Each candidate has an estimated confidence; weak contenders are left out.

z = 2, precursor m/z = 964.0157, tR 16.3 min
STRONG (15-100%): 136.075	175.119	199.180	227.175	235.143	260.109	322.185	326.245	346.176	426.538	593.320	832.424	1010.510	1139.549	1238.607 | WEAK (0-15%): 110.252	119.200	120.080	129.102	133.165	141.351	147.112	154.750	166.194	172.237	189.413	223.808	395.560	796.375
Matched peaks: y1 at 147.112 | y5 at 593.320 | y9 at 1010.510 | y10 at 1139.549 | y11 at 1238.607 | b2 at 227.175 | b3 at 326.245 | y1-H2O at 129.102 | a2 at 199.180 | immonium F at 120.080 | immonium Y at 136.075
Ranked matches:
  LIVYTVVEMNTAADIFK (0.90)
Mods: none; Chemical formula: C89H143N19O26S; Monoisotopic mass: 1926.0172 Da; Precursor mass error: -0.2 ppm; Intensity explained: 45%; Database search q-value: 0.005

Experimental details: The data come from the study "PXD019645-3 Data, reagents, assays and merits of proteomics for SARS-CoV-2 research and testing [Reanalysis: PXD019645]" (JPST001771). Experimental condition: material: cells. The protease used was trypsin. Mass spectrometer used: Orbitrap Fusion Lumos.